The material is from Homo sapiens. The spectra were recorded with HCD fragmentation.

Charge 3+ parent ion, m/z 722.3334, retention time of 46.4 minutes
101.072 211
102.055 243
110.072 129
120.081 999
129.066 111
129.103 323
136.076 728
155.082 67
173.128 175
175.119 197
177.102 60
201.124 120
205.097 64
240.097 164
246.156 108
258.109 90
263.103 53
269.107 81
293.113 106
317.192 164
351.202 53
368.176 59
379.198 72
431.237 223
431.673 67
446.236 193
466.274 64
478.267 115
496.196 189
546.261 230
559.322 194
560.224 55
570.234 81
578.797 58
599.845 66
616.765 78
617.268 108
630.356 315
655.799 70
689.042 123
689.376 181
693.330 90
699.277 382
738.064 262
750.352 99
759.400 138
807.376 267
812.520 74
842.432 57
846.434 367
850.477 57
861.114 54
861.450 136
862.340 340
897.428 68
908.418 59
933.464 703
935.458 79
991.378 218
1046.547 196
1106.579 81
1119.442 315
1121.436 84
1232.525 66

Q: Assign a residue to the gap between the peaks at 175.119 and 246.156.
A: gap=71.037; residue=alanine (A); residue mass=71.037

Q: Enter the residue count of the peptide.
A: 19 residues.

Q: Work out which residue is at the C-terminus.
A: It is arginine (R).

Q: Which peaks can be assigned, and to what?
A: 175.119 = y1, 246.156 = y2, 317.192 = y3, 446.236 = y4, 559.322 = y5, 630.356 = y6, 759.400 = y7, 846.434 = y8, 933.464 = y9, 1046.547 = y10, 269.107 = b2, 368.176 = b3, 570.234 = b5, 699.277 = b6, 862.340 = b7, 431.673 = b7++, 991.378 = b8, 496.196 = b8++, 1119.442 = b9, 560.224 = b9++, 1232.525 = b10, 616.765 = b10++, 578.797 = y11-H2O++, 173.128 = int(LS-CO), 201.124 = int(LS), 240.097 = int(EQ-H2O), 258.109 = int(EQ), 293.113 = int(EY), 101.072 = imm Q, 102.055 = imm E, 110.072 = imm H, 136.076 = imm Y, 617.268 = b10++ isotope

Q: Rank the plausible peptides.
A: {"HMVSDEYEQLSSEALEAAR": "99%"}

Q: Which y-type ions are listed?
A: y1, y2, y3, y4, y5, y6, y7, y8, y9 and y10.

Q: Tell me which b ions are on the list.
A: b2, b3, b5, b6, b7, b8, b9 and b10.

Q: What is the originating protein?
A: Ribosomal protein uL16-like (RPL10L, Q96L21), residues 51 to 69; it is shared, with other genes numbering 1.

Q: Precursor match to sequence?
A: The calculated m/z is 722.3320, so the error is +1.9 ppm.